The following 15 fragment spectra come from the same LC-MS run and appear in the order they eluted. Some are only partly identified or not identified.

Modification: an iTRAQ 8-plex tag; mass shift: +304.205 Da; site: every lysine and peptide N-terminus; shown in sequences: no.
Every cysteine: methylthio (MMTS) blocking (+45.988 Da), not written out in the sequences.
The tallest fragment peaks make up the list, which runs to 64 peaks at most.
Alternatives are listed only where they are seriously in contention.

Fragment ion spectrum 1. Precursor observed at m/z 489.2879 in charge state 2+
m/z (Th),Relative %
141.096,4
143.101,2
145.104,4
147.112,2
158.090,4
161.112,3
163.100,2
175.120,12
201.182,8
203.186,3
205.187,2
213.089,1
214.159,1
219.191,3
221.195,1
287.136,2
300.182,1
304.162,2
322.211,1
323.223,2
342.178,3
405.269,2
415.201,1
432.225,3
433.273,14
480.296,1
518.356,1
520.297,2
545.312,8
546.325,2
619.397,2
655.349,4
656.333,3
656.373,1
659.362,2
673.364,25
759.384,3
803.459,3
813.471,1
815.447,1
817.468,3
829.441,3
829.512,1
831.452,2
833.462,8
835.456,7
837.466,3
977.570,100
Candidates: no confident match

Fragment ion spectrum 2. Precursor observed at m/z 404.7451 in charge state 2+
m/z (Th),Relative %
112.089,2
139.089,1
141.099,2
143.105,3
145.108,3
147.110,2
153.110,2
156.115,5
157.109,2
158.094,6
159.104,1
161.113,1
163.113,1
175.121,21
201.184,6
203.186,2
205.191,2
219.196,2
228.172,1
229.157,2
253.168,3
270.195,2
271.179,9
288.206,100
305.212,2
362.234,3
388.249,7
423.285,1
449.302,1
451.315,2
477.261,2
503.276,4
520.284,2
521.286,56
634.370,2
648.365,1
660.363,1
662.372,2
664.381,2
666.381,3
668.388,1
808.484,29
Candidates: unassigned

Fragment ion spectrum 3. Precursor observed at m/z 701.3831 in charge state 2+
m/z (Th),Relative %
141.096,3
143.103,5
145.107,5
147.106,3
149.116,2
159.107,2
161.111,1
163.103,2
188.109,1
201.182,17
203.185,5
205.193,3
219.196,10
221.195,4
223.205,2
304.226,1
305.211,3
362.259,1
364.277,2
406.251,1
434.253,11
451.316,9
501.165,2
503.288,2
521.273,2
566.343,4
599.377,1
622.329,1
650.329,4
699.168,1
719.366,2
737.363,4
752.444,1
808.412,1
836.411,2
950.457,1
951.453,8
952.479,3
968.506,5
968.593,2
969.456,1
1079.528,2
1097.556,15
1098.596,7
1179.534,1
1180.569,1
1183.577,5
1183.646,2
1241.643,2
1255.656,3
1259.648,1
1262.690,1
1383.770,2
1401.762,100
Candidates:
1. ESESVDK (prob. 99%)
PTMs: only the fixed ones | Monoisotopic mass: 1400.7608 Da | Explained intensity: 54% | Bond coverage: 5 of 6 | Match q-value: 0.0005 | Protein match: Heterogeneous nuclear ribonucleoprotein D0 (HNRNPD, Q14103) | Residues whose order the peaks leave open: S2-E3
Matched peaks: precursor+ (1401.762), b1+ (434.253), y1+ (451.316), b6+ (951.453), y6+ (968.506), b4+ (737.363), b3+ (650.329), y2+ (566.343), tag ion (305.211), a3+ (622.329), y4+ (752.444)

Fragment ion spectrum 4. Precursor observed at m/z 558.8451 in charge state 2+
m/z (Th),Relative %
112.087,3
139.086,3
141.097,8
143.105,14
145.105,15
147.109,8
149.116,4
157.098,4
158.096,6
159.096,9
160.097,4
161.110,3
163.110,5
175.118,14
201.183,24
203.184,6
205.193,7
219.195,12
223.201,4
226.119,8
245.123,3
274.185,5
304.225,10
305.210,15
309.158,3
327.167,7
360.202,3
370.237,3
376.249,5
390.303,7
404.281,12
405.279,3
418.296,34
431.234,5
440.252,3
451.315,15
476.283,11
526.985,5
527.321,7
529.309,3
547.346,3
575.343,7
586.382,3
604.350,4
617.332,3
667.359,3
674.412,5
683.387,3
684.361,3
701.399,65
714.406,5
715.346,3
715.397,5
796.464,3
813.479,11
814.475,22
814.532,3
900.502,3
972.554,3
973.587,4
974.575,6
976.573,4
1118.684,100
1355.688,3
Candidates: no confident match

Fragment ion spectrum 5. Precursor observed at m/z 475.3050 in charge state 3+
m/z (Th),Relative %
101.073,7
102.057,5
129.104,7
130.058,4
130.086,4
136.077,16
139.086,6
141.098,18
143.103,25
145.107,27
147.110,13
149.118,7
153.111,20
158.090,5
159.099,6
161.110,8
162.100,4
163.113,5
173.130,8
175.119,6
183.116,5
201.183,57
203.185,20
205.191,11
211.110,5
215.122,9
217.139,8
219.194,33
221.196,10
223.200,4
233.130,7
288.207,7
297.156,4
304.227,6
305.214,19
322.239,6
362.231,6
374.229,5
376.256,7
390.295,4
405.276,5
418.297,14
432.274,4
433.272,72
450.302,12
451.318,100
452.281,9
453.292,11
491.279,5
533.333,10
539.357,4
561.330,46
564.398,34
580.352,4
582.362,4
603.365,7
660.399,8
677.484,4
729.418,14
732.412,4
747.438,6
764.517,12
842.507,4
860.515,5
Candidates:
1. QQVSLLK (prob. 99%)
PTMs: only the fixed ones | Monoisotopic mass: 1422.9020 Da | Explained intensity: 42% | Bond coverage: 6 of 6 | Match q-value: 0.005 | Protein match: Aminoacyl tRNA synthase complex-interacting multifunctional protein 1 (AIMP1, Q12904) | Residues whose order the peaks leave open: none
Matched peaks: y1+ (451.318), b1+ (433.272), b2+ (561.330), y2+ (564.398), tag ion (305.214), b4-H2O+ (729.418), y4+ (764.517), a2+ (533.333), b3+ (660.399), immonium Q (101.073), b4+ (747.438), a1+ (405.276), b5+ (860.515), y3+ (677.484), b5-H2O+ (842.507)

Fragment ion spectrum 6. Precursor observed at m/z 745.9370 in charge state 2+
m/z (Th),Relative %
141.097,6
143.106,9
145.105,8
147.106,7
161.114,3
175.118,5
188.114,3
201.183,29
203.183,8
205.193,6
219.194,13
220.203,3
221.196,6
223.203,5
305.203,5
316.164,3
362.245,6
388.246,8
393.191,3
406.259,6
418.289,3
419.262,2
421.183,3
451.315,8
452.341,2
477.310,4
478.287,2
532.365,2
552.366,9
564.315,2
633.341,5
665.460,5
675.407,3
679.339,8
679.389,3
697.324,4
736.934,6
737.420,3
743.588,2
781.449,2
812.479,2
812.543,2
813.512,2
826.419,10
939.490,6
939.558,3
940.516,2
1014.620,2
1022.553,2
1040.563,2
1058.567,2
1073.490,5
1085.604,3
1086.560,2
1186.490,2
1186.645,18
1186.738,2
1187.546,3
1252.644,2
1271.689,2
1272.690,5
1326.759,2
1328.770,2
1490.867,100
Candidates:
1. TASDFITK (prob. 90%)
PTMs: only the fixed ones | Monoisotopic mass: 1489.8602 Da | Explained intensity: 38% | Bond coverage: 4 of 7 | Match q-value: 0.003 | Protein match: Gelsolin (GSN, P06396) | Residues whose order the peaks leave open: A2-F5
Matched peaks: precursor+ (1490.867), b5+ (826.419), y2+ (552.366), y1+ (451.315), b1+ (406.259), precursor-H2O++ (736.934), y3+ (665.460), y7+ (1085.604), precursor-NH3++ (737.420), b7-H2O+ (1022.553), b7+ (1040.563)

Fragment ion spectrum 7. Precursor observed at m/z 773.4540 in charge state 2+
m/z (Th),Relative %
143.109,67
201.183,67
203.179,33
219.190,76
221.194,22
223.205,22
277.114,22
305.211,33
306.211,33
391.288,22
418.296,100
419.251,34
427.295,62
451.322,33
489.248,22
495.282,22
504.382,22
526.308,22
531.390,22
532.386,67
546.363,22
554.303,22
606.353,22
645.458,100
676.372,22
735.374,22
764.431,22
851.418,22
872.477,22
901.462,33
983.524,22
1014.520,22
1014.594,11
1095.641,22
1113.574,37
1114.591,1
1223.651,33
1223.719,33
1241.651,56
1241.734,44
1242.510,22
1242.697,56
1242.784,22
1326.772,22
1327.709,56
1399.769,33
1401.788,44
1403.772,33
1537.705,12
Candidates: unidentified

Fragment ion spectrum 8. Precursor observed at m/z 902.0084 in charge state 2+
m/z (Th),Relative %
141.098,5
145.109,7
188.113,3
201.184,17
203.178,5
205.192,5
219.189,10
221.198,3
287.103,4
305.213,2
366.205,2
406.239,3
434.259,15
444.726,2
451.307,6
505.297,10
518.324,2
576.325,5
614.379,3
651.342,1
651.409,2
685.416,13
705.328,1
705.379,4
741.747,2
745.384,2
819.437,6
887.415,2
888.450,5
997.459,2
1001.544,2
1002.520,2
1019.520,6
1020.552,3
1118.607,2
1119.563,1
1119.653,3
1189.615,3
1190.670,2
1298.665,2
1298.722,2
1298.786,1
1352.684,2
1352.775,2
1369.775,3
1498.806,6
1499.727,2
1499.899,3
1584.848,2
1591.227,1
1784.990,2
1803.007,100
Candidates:
1. EAAENSLVAYK (prob. 99%)
PTMs: only the fixed ones | Monoisotopic mass: 1802.0035 Da | Explained intensity: 59% | Bond coverage: 8 of 10 | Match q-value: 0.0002 | Protein match: 14-3-3 protein epsilon (YWHAE, P62258) | Residues whose order the peaks leave open: N5-L7
Matched peaks: precursor+ (1803.007), b1+ (434.259), y3+ (685.416), b2+ (505.297), b7+ (1019.520), b3+ (576.325), b6-H2O+ (888.450), b4+ (705.379), y10+ (1369.775), y2+ (614.379), b9+ (1189.615), y9+ (1298.722), tag ion (305.213), b7-NH3+ (1002.520), b8+ (1118.607), b10+ (1352.684)

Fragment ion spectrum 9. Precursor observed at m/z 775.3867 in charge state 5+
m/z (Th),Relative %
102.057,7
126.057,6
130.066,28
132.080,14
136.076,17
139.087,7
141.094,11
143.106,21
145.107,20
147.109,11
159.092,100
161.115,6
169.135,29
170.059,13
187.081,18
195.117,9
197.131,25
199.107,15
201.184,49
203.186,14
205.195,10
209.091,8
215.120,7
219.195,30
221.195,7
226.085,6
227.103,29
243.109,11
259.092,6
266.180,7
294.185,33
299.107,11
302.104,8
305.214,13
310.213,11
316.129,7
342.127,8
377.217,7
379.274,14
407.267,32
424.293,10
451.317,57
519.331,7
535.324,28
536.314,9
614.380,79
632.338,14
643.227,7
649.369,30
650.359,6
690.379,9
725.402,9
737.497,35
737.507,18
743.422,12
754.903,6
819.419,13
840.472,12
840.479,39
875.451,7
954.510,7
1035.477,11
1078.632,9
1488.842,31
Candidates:
1. KPEDWDEEMDGEWEPPVIQNPEYK (prob. 99%)
PTMs: only the fixed ones | Monoisotopic mass: 3871.9019 Da | Explained intensity: 47% | Bond coverage: 12 of 23 | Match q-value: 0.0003 | Protein match: Calreticulin (CALR, P27797) | Residues whose order the peaks leave open: P2-D4, W5-D6, M9-E12, W13-E14, P15-Q19
Matched peaks: immonium W (159.092), y2+ (614.380), y1+ (451.317), y4+ (840.479), int(PPVI) (407.267), y10+ (1488.842), int(PPVIQN) (649.369), int(PPVIQ) (535.324), b1+ (737.507), immonium Y (136.076), b8++ (819.419), tag ion (305.214), y3+ (743.422), b12++ (1035.477), int(PVI) (310.213), y3-H2O+ (725.402), b4+ (1078.632), b6++ (690.379), int(PED) (342.127), y5+ (954.510), b7++ (754.903)

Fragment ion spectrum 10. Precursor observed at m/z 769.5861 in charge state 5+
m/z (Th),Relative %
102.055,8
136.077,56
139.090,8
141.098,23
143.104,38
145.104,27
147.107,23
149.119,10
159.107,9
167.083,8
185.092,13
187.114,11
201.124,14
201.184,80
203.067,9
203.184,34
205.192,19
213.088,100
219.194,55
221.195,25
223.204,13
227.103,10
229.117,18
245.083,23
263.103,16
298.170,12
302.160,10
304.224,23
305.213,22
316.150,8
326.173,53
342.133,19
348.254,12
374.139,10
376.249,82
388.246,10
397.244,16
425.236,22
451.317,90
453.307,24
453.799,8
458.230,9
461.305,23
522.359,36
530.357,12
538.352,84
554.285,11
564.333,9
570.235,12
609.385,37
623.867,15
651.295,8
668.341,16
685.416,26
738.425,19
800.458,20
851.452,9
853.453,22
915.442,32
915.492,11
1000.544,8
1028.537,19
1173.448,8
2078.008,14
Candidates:
1. APKPEDIDEEDDDVPDLVENFDEASK (prob. 90%)
PTMs: only the fixed ones | Monoisotopic mass: 3842.8990 Da | Explained intensity: 34% | Bond coverage: 10 of 25 | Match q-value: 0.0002 | Protein match: Transcription factor BTF3 homolog 4 (BTF3L4, Q96K17) | Residues whose order the peaks leave open: P2-K3, P4-D6, I7-D13, V14-N20
Matched peaks: y1+ (451.317), y2+ (538.352), b1+ (376.249), int(PDL) (326.173), y3+ (609.385), b3++ (453.307), tag ion (305.213), y5+ (853.453), int(PED) (342.133), y4+ (738.425), b6++ (623.867), b13+ (2078.008), a1+ (348.254), int(PDLVE) (554.285), y6+ (1000.544), immonium E (102.055)

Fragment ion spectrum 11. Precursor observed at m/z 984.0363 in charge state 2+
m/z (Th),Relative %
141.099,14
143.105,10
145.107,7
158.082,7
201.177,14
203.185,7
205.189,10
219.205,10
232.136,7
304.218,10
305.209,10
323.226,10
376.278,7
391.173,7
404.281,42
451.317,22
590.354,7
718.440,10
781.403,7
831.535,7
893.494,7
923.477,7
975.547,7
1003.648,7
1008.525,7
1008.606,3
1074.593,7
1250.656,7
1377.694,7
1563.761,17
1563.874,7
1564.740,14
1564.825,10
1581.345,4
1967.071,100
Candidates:
1. VWQLQDLSFQTAAR (prob. 90%)
PTMs: only the fixed ones | Monoisotopic mass: 1966.0579 Da | Explained intensity: 44% | Bond coverage: 4 of 13 | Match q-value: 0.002 | Protein match: UDP-glucose:glycoprotein glucosyltransferase 1 (UGGT1, Q9NYU2) | Residues whose order the peaks leave open: Q3-Q5, L7-R14
Matched peaks: precursor+ (1967.071), b1+ (404.281), y13+ (1563.761), b2+ (590.354), y8+ (893.494), y9+ (1008.525), b6+ (1074.593), y12+ (1377.694)

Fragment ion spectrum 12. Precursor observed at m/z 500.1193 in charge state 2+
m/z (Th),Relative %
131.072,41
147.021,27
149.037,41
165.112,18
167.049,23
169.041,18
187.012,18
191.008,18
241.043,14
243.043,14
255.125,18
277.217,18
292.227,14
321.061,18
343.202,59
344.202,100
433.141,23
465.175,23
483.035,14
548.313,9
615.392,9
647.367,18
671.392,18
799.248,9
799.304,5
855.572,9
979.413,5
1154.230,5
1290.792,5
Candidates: unknown

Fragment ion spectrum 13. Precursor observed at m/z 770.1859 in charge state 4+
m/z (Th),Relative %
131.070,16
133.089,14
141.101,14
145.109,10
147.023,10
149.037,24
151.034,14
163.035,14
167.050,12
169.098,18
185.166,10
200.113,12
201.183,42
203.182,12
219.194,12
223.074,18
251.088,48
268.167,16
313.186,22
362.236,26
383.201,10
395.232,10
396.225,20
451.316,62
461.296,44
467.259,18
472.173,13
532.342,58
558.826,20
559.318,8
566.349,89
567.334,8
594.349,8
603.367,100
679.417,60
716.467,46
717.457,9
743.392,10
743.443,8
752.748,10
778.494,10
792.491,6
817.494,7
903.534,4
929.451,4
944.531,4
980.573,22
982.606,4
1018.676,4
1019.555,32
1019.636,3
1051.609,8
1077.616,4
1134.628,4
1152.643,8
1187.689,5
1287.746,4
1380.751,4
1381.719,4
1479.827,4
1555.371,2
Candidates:
1. GVAALTSDPAVQAIVLDTASDVLDK (prob. 99%)
PTMs: only the fixed ones | Monoisotopic mass: 3076.7117 Da | Explained intensity: 62% | Bond coverage: 16 of 24 | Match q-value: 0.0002 | Protein match: Talin-1 (TLN1, Q9Y490) | Residues whose order the peaks leave open: S7-D8, P9-I14, L16-D17, S20-D21
Matched peaks: b4+ (603.367), y2+ (566.349), y1+ (451.316), y3+ (679.417), b3+ (532.342), b5+ (716.467), b2+ (461.296), b8+ (1019.555), b1+ (362.236), y6+ (980.573), int(QAI) (313.186), int(PAVQ) (396.225), int(PAVQA) (467.259), int(PA) (169.098), int(PAV) (268.167), int(PA-CO) (141.101), y4+ (778.494), y7+ (1051.609), y8+ (1152.643), b6+ (817.494), y8-H2O+ (1134.628), y10+ (1380.751), y11+ (1479.827)

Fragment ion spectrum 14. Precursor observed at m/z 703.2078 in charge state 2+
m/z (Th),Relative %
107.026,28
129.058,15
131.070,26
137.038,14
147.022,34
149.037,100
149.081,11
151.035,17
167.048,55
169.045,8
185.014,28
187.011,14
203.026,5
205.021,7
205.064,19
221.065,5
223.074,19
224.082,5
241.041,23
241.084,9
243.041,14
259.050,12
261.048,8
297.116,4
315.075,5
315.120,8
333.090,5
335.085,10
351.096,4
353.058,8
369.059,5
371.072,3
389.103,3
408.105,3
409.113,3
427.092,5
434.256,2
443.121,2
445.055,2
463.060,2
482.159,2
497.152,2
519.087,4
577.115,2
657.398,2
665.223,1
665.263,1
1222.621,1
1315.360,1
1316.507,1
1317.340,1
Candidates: unidentified

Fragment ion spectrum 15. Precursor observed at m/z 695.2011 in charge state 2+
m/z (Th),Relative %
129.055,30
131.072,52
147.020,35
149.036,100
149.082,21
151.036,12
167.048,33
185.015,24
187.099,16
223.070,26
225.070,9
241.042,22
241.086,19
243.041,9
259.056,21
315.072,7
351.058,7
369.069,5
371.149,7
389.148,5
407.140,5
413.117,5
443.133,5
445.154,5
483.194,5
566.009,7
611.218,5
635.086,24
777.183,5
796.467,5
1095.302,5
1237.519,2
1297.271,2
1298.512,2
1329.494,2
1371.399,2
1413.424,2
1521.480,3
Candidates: unassigned

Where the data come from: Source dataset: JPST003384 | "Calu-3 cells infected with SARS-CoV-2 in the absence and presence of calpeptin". Organism: Homo sapiens. Experimental condition: strain: Calu-3; material: cells. Protease used: trypsin. Instrument for these spectra: TripleTOF 5600.